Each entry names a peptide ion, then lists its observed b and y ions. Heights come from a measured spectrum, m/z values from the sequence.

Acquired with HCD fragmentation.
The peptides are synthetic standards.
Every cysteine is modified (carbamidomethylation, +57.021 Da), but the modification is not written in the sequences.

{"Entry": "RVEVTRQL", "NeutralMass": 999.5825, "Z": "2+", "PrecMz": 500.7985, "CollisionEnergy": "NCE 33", "ms2": [[132.102,14,"y1"],[260.160,9,"y2"],[371.222,100,"b6 2+"],[385.219,36,"b3"],[435.251,37,"b7 2+"],[484.288,41,"b4"],[517.309,11,"y4"],[585.336,38,"b5"],[616.378,30,"y5"],[741.437,10,"b6"],[745.420,51,"y6"],[844.489,56,"y7"]]}

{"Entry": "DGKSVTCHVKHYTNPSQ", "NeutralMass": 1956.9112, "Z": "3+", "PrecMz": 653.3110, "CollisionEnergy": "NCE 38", "ms2": [[147.076,100,"y1"],[234.108,46,"y2"],[244.129,9,"b5 2+"],[331.161,56,"y3"],[388.183,25,"b4"],[443.198,6,"b8 2+"],[445.204,5,"y4"],[487.251,12,"b5"],[588.299,7,"b6"],[706.841,10,"b12 2+"],[757.364,9,"b13 2+"],[814.386,26,"b14 2+"],[885.388,11,"b8"],[984.457,10,"b9"]]}

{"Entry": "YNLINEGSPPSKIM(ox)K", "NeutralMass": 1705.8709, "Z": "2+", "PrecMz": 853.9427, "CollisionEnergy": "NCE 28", "ms2": [[147.113,3,"y1"],[278.114,94,"b2"],[294.148,21,"y2"],[391.198,100,"b3"],[407.232,12,"y3"],[504.282,17,"b4"],[535.327,4,"y4"],[602.306,4,"y11 2+"],[618.325,4,"b5"],[658.848,15,"y12 2+"],[715.390,17,"y13 2+"],[719.412,12,"y6"],[747.367,7,"b6"],[772.411,4,"y14 2+"],[804.389,3,"b7"],[816.465,99,"y7"],[891.421,8,"b8"],[903.497,10,"y8"],[960.518,33,"y9"],[1089.561,19,"y10"],[1203.604,55,"y11"],[1316.688,10,"y12"]]}

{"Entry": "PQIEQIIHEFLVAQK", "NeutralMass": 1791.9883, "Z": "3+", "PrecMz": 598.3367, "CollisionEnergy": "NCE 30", "ms2": [[147.113,35,"y1"],[226.119,84,"b2"],[275.171,16,"y2"],[339.203,21,"b3"],[346.208,28,"y3"],[445.277,7,"y4"],[468.245,7,"b4"],[480.269,16,"b8 2+"],[486.269,42,"y8 2+"],[542.811,5,"y9 2+"],[544.790,35,"b9 2+"],[558.361,5,"y5"],[596.304,23,"b5"],[618.325,42,"b10 2+"],[663.382,19,"y11 2+"],[674.867,33,"b11 2+"],[705.429,23,"y6"],[709.388,26,"b6"],[724.401,14,"b12 2+"],[727.904,28,"y12 2+"],[784.446,100,"y13 2+"],[822.472,7,"b7"],[834.472,35,"y7"],[848.475,33,"y14 2+"],[971.531,47,"y8"],[1084.615,21,"y9"],[1235.642,7,"b10"]]}

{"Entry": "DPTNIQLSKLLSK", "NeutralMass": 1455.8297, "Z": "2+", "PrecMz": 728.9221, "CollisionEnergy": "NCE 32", "ms2": [[147.113,14,"y1"],[213.087,20,"b2"],[234.145,53,"y2"],[314.135,25,"b3"],[347.229,21,"y3"],[428.178,41,"b4"],[458.795,1,"y8 2+"],[460.313,19,"y4"],[515.337,2,"y9 2+"],[541.262,39,"b5"],[555.811,2,"b10 2+"],[572.358,11,"y10 2+"],[588.408,11,"y5"],[622.882,16,"y11 2+"],[655.869,1,"b12 2+"],[669.320,11,"b6"],[671.409,100,"y12 2+"],[675.440,33,"y6"],[782.404,9,"b7"],[788.524,39,"y7"],[869.436,6,"b8"],[916.583,68,"y8"],[997.531,5,"b9"],[1029.667,34,"y9"],[1110.615,14,"b10"],[1143.710,29,"y10"],[1223.699,11,"b11"],[1244.757,17,"y11"],[1310.731,2,"b12"]]}

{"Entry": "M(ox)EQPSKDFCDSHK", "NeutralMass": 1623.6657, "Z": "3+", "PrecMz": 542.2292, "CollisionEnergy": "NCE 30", "ms2": [[147.113,8,"y1"],[277.085,15,"b2"],[284.172,3,"y2"],[323.634,2,"y5 2+"],[371.204,10,"y3"],[397.169,6,"y6 2+"],[405.144,20,"b3"],[416.679,2,"b7 2+"],[454.682,3,"y7 2+"],[486.231,7,"y4"],[518.729,6,"y8 2+"],[562.245,9,"y9 2+"],[610.772,100,"y10 2+"],[646.261,12,"y5"],[671.258,1,"b11 2+"],[674.801,5,"y11 2+"],[739.322,7,"y12 2+"],[793.330,8,"y6"],[832.351,4,"b7"],[908.357,12,"y7"],[1036.452,3,"y8"],[1123.484,4,"y9"],[1220.536,3,"y10"]]}

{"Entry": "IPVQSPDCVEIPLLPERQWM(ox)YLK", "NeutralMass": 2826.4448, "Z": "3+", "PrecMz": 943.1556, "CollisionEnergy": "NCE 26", "ms2": [[211.144,40,"b2"],[438.271,40,"b4"],[525.303,40,"b5"],[795.429,40,"y12 2+"],[916.492,20,"y14 2+"],[1125.525,40,"b10"],[1152.082,100,"y18 2+"],[1195.598,80,"y19 2+"],[1259.627,40,"y20 2+"],[1266.630,20,"y9"]]}

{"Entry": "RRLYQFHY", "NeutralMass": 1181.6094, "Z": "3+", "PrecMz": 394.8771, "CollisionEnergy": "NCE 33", "ms2": [[157.108,6,"b2 2+"],[182.081,35,"y1"],[213.650,2,"b3 2+"],[295.182,13,"b4 2+"],[313.210,2,"b2"],[319.140,18,"y2"],[359.211,100,"b5 2+"],[432.746,55,"b6 2+"],[466.208,3,"y3"],[501.275,21,"b7 2+"],[589.357,10,"b4"],[594.267,2,"y4"],[717.415,19,"b5"],[864.484,14,"b6"]]}

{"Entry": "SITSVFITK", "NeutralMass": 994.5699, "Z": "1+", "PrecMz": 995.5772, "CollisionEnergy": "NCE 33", "ms2": [[147.113,13,"y1"],[201.123,34,"b2"],[248.160,50,"y2"],[302.171,26,"b3"],[361.245,42,"y3"],[389.203,26,"b4"],[488.271,38,"b5"],[508.313,100,"y4"],[607.381,23,"y5"],[635.340,31,"b6"],[694.413,16,"y6"],[748.424,7,"b7"],[795.461,22,"y7"],[849.472,3,"b8"]]}

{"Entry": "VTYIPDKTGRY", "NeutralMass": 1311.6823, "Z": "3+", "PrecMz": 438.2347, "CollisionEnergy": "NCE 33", "ms2": [[201.123,8,"b2"],[312.677,3,"y5 2+"],[370.190,3,"y6 2+"],[395.204,5,"y3"],[418.717,76,"y7 2+"],[475.259,11,"y8 2+"],[496.251,15,"y4"],[556.790,2,"y9 2+"],[607.314,7,"y10 2+"],[624.346,27,"y5"],[739.373,16,"y6"],[836.426,100,"y7"],[949.510,6,"y8"]]}

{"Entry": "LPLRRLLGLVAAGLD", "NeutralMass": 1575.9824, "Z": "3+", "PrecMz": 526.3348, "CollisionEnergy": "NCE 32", "ms2": [[134.045,13,"y1"],[247.129,3,"y2"],[516.856,1,"b9 2+"],[566.390,5,"b10 2+"],[601.908,15,"b11 2+"],[637.427,11,"b12 2+"],[665.938,100,"b13 2+"],[722.480,20,"b14 2+"]]}

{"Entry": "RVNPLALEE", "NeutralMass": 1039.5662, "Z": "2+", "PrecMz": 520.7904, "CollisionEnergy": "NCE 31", "ms2": [[148.060,41,"y1"],[234.140,4,"b4 2+"],[277.103,15,"y2"],[290.682,18,"b5 2+"],[326.200,24,"b6 2+"],[370.220,18,"b3"],[382.742,3,"b7 2+"],[390.187,6,"y3"],[461.224,2,"y4"],[467.272,2,"b4"],[580.357,28,"b5"],[651.394,100,"b6"],[671.361,3,"y6"],[764.478,76,"b7"],[893.520,38,"b8"]]}

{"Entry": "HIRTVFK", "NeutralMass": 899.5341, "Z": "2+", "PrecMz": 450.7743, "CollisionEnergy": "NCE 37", "ms2": [[147.113,100,"y1"],[251.150,30,"b2"],[254.653,30,"b4 2+"],[294.181,34,"y2"],[304.187,31,"b5 2+"],[407.251,10,"b3"],[508.299,23,"b4"],[607.367,44,"b5"],[650.398,27,"y5"],[754.436,21,"b6"],[763.482,47,"y6"]]}